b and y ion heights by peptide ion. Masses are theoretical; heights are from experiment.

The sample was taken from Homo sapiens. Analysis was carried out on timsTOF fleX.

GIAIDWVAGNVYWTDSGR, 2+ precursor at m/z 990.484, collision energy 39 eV
319.17 : 100 [y3]
434.20 : 43 [y4]
535.25 : 50 [y5]
656.34 : 55 [b6]
721.33 : 43 [y6]
755.41 : 84 [b7]
826.45 : 60 [b8]
883.47 : 23 [b9]
884.39 : 73 [y7]
983.46 : 54 [y8]
997.51 : 35 [b10]
1096.58 : 10 [b11]
1154.52 : 37 [y10]
1225.56 : 23 [y11]
1259.64 : 12 [b12]
1324.63 : 11 [y12]

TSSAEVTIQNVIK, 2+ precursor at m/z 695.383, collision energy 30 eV
347.16 : 21 [b4]
473.31 : 21 [y4]
476.20 : 35 [b5]
575.27 : 33 [b6]
601.37 : 36 [y5]
676.31 : 39 [b7]
714.45 : 18 [y6]
789.40 : 22 [b8]
815.50 : 100 [y7]
914.57 : 33 [y8]
917.46 : 7 [b9]
1043.61 : 34 [y9]
1114.65 : 28 [y10]
1130.57 : 34 [b11]
1201.68 : 21 [y11]

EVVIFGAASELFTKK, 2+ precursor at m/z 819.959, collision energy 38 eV
328.19 : 88 [b3]
376.26 : 60 [y3]
441.27 : 78 [b4]
523.32 : 73 [y4]
588.34 : 73 [b5]
636.41 : 54 [y5]
645.36 : 39 [b6]
716.40 : 68 [b7]
765.45 : 26 [y6]
787.43 : 11 [b8]
852.48 : 53 [y7]
874.47 : 24 [b9]
923.52 : 40 [y8]
994.56 : 9 [y9]
1003.51 : 68 [b10]
1051.58 : 100 [y10]
1198.65 : 92 [y11]
1311.73 : 25 [y12]

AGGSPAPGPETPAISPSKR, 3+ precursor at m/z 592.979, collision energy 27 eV
273.12 : 26 [b4]
441.21 : 20 [b6]
574.33 : 65 [y5]
591.83 : 78 [y11^2+]
620.34 : 31 [y12^2+]
668.86 : 92 [y13^2+]
687.41 : 42 [y6]
704.38 : 63 [y14^2+]
752.91 : 100 [y15^2+]
758.45 : 55 [y7]
796.43 : 44 [y16^2+]
821.38 : 93 [b10]
824.94 : 44 [y17^2+]
853.45 : 50 [y18^2+]
855.50 : 70 [y8]
922.43 : 11 [b11]
956.55 : 32 [y9]
1239.67 : 41 [y12]

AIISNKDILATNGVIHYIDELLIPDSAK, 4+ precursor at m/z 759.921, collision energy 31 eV
305.18 : 3 [y3]
315.68 : 33 [y6^2+]
372.22 : 21 [y7^2+]
385.24 : 25 [b4]
420.21 : 22 [y4]
428.25 : 33 [b8^2+]
428.76 : 22 [y8^2+]
484.79 : 14 [b9^2+]
493.28 : 17 [y9^2+]
499.29 : 20 [b5]
517.26 : 100 [y5]
520.31 : 30 [b10^2+]
570.83 : 23 [b11^2+]
627.38 : 20 [b6]
627.86 : 27 [b12^2+]
630.35 : 56 [y6]
656.37 : 25 [b13^2+]
705.90 : 29 [b14^2+]
742.41 : 28 [b7]
743.43 : 87 [y7]
757.40 : 20 [y13^2+]
762.44 : 18 [b15^2+]
813.94 : 17 [y14^2+]
830.97 : 3 [b16^2+]
855.49 : 76 [b8]
856.51 : 35 [y8]
863.47 : 26 [y15^2+]
891.99 : 42 [y16^2+]
912.50 : 12 [b17^2+]
949.01 : 90 [y17^2+]
968.58 : 45 [b9]
969.05 : 35 [b18^2+]
985.56 : 15 [y9]
999.53 : 44 [y18^2+]
1026.56 : 47 [b19^2+]
1035.05 : 39 [y19^2+]
1039.61 : 16 [b10]
1091.08 : 57 [b20^2+]
1091.59 : 44 [y20^2+]
1100.58 : 11 [y10]
1140.66 : 12 [b11]
1147.62 : 13 [b21^2+]
1148.13 : 32 [y21^2+]
1204.17 : 21 [b22^2+]
1205.65 : 23 [y22^2+]
1213.67 : 19 [y11]
1260.71 : 3 [b23^2+]
1269.69 : 10 [y23^2+]
1376.73 : 21 [y12]
1626.87 : 7 [y14]

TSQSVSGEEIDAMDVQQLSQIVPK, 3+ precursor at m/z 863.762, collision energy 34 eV
244.17 : 95 [y2]
343.23 : 52 [y3]
503.25 : 72 [b5]
671.41 : 100 [y6]
728.90 : 73 [y13^2+]
776.34 : 14 [b8]
784.49 : 39 [y7]
905.38 : 72 [b9]
912.55 : 76 [y8]
1040.61 : 11 [y9]
1133.50 : 80 [b11]
1137.07 : 59 [y21^2+]
1201.10 : 99 [y22^2+]
1254.71 : 28 [y11]
1335.57 : 49 [b13]

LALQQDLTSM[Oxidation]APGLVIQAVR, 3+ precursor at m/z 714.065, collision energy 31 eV
473.28 : 43 [y4]
554.33 : 38 [b5]
586.37 : 81 [y5]
669.36 : 95 [b6]
685.44 : 62 [y6]
782.44 : 29 [b7]
798.52 : 51 [y7]
855.54 : 92 [y8]
883.49 : 47 [b8]
952.59 : 100 [y9]
970.52 : 24 [b9]
1023.63 : 49 [y10]
1170.67 : 50 [y11]
1188.59 : 50 [b11]

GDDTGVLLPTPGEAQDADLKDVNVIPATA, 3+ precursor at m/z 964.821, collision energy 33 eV
359.19 : 54 [y4]
472.28 : 52 [y5]
545.22 : 68 [b6]
658.30 : 100 [b7]
771.39 : 62 [b8]
962.49 : 78 [y19^2+]
969.49 : 27 [b10]
1061.54 : 84 [y21^2+]
1252.67 : 60 [y25^2+]
1267.63 : 95 [b25^2+]

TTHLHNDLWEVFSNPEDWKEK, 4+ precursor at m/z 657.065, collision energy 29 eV
353.18 : 62 [y5^2+]
404.25 : 51 [y3]
410.19 : 75 [b7^2+]
453.25 : 79 [b4]
466.23 : 57 [y7^2+]
466.73 : 84 [b8^2+]
559.77 : 100 [b9^2+]
566.77 : 45 [y9^2+]
590.30 : 41 [b5]
590.33 : 34 [y4]
624.29 : 86 [b10^2+]
640.30 : 84 [y10^2+]
673.83 : 91 [b11^2+]
689.84 : 88 [y11^2+]
705.36 : 34 [y5]
754.36 : 41 [y12^2+]
790.88 : 69 [b13^2+]
819.37 : 44 [b7]
834.40 : 39 [y6]
847.40 : 58 [y13^2+]
847.90 : 71 [b14^2+]
931.45 : 33 [y7]
932.46 : 63 [b8]
1045.49 : 9 [y8]
1118.54 : 20 [b9]
1132.53 : 25 [y9]
1247.58 : 58 [b10]

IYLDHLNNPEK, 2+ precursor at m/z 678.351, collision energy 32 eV
276.16 : 66 [y2]
277.15 : 64 [b2]
390.24 : 79 [b3]
505.27 : 100 [b4]
966.46 : 78 [y8]
1079.55 : 63 [y9]
1080.55 : 45 [b9]
1242.61 : 67 [y10]

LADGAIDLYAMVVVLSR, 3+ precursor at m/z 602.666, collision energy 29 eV
357.18 : 49 [b4]
375.24 : 61 [y3]
474.30 : 28 [y4]
573.37 : 100 [y5]
656.33 : 58 [b7]
672.44 : 71 [y6]
769.41 : 56 [b8]
803.48 : 42 [y7]
874.52 : 23 [y8]
932.47 : 21 [b9]
1003.51 : 39 [b10]
1037.58 : 41 [y9]
1134.55 : 11 [b11]

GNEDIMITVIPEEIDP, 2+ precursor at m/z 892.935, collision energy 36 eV
416.14 : 24 [b4]
529.23 : 56 [b5]
660.27 : 39 [b6]
699.32 : 56 [y6]
773.35 : 100 [b7]
812.40 : 26 [y7]
874.40 : 21 [b8]
911.47 : 21 [y8]
973.47 : 27 [b9]
1012.52 : 26 [y9]
1086.55 : 31 [b10]
1125.60 : 10 [y10]
1183.60 : 9 [b11]
1256.64 : 10 [y11]
1312.65 : 8 [b12]

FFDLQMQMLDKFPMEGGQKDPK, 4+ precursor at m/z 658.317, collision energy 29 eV
244.17 : 80 [y2]
295.14 : 100 [b2]
365.20 : 34 [y7^2+]
410.17 : 61 [b3]
543.77 : 73 [y10^2+]
617.30 : 20 [y11^2+]
651.31 : 23 [b5]
672.37 : 23 [y6]
681.35 : 72 [y12^2+]
699.33 : 60 [b11^2+]
729.39 : 49 [y7]
738.86 : 56 [y13^2+]
795.40 : 63 [y14^2+]
858.43 : 10 [y8]
860.92 : 81 [y15^2+]
910.41 : 41 [b7]
924.95 : 29 [y16^2+]
979.95 : 48 [b16^2+]
989.47 : 50 [y9]
990.47 : 43 [y17^2+]
1086.52 : 10 [y10]
1136.53 : 40 [b19^2+]
1233.59 : 24 [y11]
1544.73 : 26 [b12]

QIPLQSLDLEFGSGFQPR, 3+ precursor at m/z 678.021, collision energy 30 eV
242.15 : 14 [b2]
339.20 : 24 [b3]
400.23 : 36 [y3]
448.22 : 32 [y8^2+]
452.29 : 12 [b4]
547.30 : 5 [y4]
580.35 : 10 [b5]
604.32 : 25 [y5]
667.38 : 22 [b6]
691.35 : 21 [y6]
748.37 : 100 [y7]
780.46 : 4 [b7]
895.44 : 20 [y8]
895.49 : 35 [b8]
895.96 : 23 [y16^2+]
1008.57 : 43 [b9]
1024.48 : 15 [y9]
1137.61 : 4 [b10]
1252.60 : 18 [y11]